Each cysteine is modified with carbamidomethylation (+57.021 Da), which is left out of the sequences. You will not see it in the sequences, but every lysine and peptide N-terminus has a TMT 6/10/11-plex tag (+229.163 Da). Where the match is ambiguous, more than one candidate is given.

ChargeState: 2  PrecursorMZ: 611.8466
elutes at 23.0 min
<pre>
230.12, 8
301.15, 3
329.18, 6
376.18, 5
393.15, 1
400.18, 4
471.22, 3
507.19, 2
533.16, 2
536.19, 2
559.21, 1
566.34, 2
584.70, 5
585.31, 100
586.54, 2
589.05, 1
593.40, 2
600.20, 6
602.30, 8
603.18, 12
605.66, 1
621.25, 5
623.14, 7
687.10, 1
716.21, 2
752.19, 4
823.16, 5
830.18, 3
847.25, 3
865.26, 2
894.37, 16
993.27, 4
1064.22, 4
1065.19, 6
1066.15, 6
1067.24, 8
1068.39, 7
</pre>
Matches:
- VAAESCK (99%)
Formula: C46[13C]8H93N11[15N]2O16S; Theoretical neutral mass: 1221.6793 Da; Precursor error: -0.5 ppm; Matched intensity: 25%; Cleavages seen: 6 of 6; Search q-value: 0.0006; Protein's organism: Mus musculus
Labelled peaks: 301.15: a1; 329.18: b1; 376.18: y1; 400.18: b2; 471.22: b3; 536.19: y2; 600.20: b4; 623.14: y3; 752.19: y4; 823.16: y5; 847.25: b6; 894.37: y6

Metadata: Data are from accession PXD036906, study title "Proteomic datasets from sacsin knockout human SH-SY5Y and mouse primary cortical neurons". Taxonomy: Mus musculus. Protein cleavage by trypsin. Fragmentation method: CID. Fragment tolerance: 0.5 m/z.